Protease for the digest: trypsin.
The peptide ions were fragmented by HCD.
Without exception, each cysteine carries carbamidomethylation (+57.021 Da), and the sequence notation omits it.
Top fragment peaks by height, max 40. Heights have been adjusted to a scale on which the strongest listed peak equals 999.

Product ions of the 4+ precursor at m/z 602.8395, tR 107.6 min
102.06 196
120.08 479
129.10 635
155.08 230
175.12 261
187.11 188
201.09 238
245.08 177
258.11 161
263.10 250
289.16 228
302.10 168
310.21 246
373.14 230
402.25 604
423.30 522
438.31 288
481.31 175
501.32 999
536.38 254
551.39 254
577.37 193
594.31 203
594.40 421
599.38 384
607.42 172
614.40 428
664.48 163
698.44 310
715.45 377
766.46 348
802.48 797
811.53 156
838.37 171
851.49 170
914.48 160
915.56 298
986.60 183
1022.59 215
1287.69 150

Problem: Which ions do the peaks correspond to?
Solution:
* 102.06 = immonium E
* 175.12 = y1
* 201.09 = internal AE
* 245.08 = internal ED
* 258.11 = internal GEA
* 289.16 = y2
* 302.10 = internal DGE
* 310.21 = internal PLV
* 373.14 = internal DGEA
* 402.25 = y3
* 423.30 = internal PLVI
* 481.31 = b4
* 501.32 = y4
* 536.38 = internal PLVII
* 577.37 = b5-NH3
* 594.40 = b5
* 607.42 = internal PLVIIA
* 614.40 = y5
* 715.45 = y6
* 802.48 = y7
* 915.56 = y8
* 986.60 = y9
* 1022.59 = b9
* 1287.69 = y12

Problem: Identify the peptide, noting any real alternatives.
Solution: (+43.01)-KPLVIIAEDVDGEALSTLVLNR (0.99)

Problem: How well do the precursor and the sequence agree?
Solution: Calculation gives m/z 602.8403, hence an error of -1.4 ppm.

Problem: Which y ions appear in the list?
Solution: y1, y2, y3, y4, y5, y6, y7, y8, y9 and y12.

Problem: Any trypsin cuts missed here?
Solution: The peptide contains none.

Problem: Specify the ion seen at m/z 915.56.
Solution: That peak, m/z 915.56, is y8: the last 8 residues (LSTLVLNR), charge 1+.